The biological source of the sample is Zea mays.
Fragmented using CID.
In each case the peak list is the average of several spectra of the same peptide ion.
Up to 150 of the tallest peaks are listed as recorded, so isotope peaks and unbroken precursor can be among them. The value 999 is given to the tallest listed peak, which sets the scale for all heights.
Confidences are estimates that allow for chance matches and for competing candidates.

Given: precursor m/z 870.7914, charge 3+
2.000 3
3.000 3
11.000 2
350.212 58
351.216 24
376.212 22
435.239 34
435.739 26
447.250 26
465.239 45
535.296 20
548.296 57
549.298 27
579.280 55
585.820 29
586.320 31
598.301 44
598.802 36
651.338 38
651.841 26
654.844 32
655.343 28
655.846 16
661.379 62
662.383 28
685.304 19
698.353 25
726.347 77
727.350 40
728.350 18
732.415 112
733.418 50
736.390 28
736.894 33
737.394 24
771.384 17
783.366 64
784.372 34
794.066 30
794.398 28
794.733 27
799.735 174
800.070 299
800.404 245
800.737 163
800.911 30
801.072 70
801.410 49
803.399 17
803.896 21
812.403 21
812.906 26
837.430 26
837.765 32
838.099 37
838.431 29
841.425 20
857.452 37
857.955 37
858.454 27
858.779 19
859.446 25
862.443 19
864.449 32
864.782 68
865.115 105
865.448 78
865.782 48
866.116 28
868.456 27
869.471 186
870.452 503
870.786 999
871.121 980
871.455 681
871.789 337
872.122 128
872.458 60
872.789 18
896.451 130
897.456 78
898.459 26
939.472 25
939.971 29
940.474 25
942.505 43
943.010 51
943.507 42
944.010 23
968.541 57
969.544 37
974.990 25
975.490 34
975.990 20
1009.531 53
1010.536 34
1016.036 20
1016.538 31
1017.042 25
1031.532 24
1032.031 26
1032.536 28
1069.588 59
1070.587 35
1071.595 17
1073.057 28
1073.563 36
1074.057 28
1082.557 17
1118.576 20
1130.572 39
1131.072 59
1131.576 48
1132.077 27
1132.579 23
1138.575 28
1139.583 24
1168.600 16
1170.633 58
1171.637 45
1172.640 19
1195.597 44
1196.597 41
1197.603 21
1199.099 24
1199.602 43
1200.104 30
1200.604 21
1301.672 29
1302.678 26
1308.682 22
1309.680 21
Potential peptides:
1) VIHDN(deam)FGIIEGLMTTVHAITATQK (firm)
PTMs: deamidation on N5
Formula: C116H188N30O36S
Calculated monoisotopic mass: 2609.3523 Da
Cleavages seen: 18 of 23
Protein match: Glyceraldehyde-3-phosphate dehydrogenase 2, cytosolic (GAPC2, Q09054)
Organism: Zea mays
Explained peaks: 350.212: b3, 351.216: b3 13C, 376.212: y3, 435.239: y8^2, 435.739: y8^2 13C, 447.250: y4, 465.239: b4, 535.296: y10^2, 548.296: y5, 549.298: y5 13C, 585.820: y11^2, 586.320: y11^2 13C, 651.338: y12^2, 651.841: y12^2 13C, 661.379: y6, 662.383: y6 13C, 732.415: y7, 733.418: y7 13C, 736.390: y14^2, 736.894: y14^2 13C, 737.394: y14^2 13C2, 771.384: b14^2, 800.070: y22^3, 800.404: y22^3 13C, 800.737: y22^3 13C2, 801.072: y22^3 13C3, 837.765: y23^3, 838.099: y23^3 13C, 838.431: y23^3 13C2, 857.452: y16^2, 857.955: y16^2 13C, 858.454: y16^2 13C2, 864.782: precursor-18^3, 865.115: precursor-18^3 13C, 865.448: precursor-18^3 13C2, 865.782: precursor-18^3 13C3, 870.786: precursor^3, 871.121: precursor^3 13C, 871.455: precursor^3 13C2, 871.789: precursor^3 13C3, 942.505: y18^2, 943.010: y18^2 13C, 943.507: y18^2 13C2, 944.010: y18^2 13C3, 968.541: y9, 969.544: y9 13C, 975.490: b18^2, 975.990: b18^2 13C, 1016.036: y19^2, 1016.538: y19^2 13C, 1017.042: y19^2 13C2, 1069.588: y10, 1070.587: y10 13C, 1071.595: y10 13C2, 1131.072: y21^2, 1131.576: y21^2 13C, 1132.077: y21^2 13C2, 1132.579: y21^2 13C3, 1170.633: y11, 1171.637: y11 13C, 1172.640: y11 13C2, 1199.602: y22^2, 1200.104: y22^2 13C, 1200.604: y22^2 13C2, 1301.672: y12, 1302.678: y12 13C